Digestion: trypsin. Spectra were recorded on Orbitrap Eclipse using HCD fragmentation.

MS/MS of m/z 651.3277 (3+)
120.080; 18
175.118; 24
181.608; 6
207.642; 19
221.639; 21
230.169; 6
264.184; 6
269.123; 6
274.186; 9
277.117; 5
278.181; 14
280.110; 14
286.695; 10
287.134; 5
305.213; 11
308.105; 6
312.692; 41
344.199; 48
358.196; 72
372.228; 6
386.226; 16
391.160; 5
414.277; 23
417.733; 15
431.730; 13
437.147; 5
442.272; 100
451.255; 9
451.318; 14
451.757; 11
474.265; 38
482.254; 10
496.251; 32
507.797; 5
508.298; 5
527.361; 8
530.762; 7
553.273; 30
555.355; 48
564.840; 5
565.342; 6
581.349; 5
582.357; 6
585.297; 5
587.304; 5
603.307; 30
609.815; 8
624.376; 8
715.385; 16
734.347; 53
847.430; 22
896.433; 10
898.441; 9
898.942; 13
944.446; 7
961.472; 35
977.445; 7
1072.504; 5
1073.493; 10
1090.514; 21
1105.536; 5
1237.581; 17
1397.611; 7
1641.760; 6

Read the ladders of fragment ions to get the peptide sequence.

Precursor (3+) at m/z 651.3277: neutral mass 1950.961 Da.

y ladder from the C-terminus, baseline water + proton = 19.018:
y1 175.118: +156.100 = R
y 474.265: +299.147 = a gap that may be L/I + W (this step gives no order)
y 603.307: +129.042 = E
y 734.347: +131.040 = M
y 847.430: +113.083 = L/I
y 961.472: +114.042 = N
y 1090.514: +129.042 = E
y 1237.581: +147.067 = F
y 1397.611: +160.030 = C(+57.02)
Between the last y ion and the whole peptide (MH+): 554.36 = a gap that may be H + L/I, after taking off the terminal +304.21 (this step gives no order)

b ladder as read from the N-terminus, with a proton (1.007) as the base:
b1 442.272: +441.265 = H with the terminal +304.21
b2 555.355: +113.083 = L/I
b3 715.385: +160.030 = C(+57.02)
b 1105.536: +390.151 = a gap of unknown composition

So far the sequence reads (tmtpro)-HLC(cam)FENLME{299.147}R, with masses in place of the unread parts. Mass does not tell L from I, so L stands for either.

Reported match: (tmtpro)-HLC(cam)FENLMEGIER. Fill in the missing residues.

- GIE: calculated 299.148, observed 299.147
The peptide's calculated mass is 1950.962 Da.

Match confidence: 99%
Fragment ions: 442.272 b1, 358.196 b3 2+, 734.347 y6, 555.355 b2, 474.265 y4, 961.472 y8, 496.251 b5 2+, 603.307 y5, 553.273 b6 2+, 175.118 y1, 414.277 a1, 847.430 y7, 221.639 b1 2+, 1090.514 y9, 120.080 F immonium, 1237.581 y10, 715.385 b3, 278.181 b2 2+, 280.110 C(cam)F-CO internal, 431.730 b4 2+, 305.213 tag ion, 1073.493 y9-NH3, 609.815 b7 2+, 527.361 a2, 944.446 y8-NH3, 1397.611 y11, 308.105 C(cam)F internal, 287.134 y2-NH3, 277.117 FE internal, 391.160 FEN internal, 585.297 y5-H2O, 1105.536 b6, 1072.504 y9-H2O, 437.147 C(cam)FE internal